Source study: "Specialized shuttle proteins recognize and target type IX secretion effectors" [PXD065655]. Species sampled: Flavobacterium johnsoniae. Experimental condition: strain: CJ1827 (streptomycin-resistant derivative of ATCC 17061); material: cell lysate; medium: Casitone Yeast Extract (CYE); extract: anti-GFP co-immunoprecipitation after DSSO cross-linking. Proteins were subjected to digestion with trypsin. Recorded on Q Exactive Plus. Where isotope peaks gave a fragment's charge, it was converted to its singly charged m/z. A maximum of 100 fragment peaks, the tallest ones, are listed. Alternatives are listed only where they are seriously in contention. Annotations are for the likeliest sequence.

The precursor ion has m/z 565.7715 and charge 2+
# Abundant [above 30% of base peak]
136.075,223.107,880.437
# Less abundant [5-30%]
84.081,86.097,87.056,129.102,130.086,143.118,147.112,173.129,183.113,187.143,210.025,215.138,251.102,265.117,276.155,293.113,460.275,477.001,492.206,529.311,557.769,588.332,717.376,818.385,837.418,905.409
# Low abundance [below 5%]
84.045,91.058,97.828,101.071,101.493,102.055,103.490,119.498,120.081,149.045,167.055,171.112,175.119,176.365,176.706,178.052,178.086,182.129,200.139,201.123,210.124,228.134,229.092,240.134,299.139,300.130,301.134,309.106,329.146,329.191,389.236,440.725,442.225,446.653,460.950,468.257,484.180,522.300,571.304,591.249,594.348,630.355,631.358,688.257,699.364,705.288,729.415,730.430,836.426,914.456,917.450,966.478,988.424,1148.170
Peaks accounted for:
147.112  y1
276.155  y2
389.236  y3
460.275  y4
588.332  y5
717.376  y6
880.437  y7
440.725  y7^2+
251.102  b2
129.102  y1-18
130.086  y1-17
571.304  y5-17
699.364  y6-18
223.107  a2
265.117  int YE-28
293.113  int YE
329.146  int EQA
442.225  int EQAI
492.206  int YEQA
84.045  E-18 immonium
84.081  K-17 immonium
86.097  L/I immonium
101.071  Q immonium
102.055  E immonium
136.075  Y immonium
Suggested sequence: SYYEQAIEK, probability 99%
Mods: none
Elemental formula: C51H75N11O18
Calculated mass: 1129.5292 Da
Precursor mass error: -0.6 ppm
Backbone bonds with an ion: 7 of 8
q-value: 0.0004
Neutral mass: 1129.528 Da
Stretches of unproven order: S1-Y2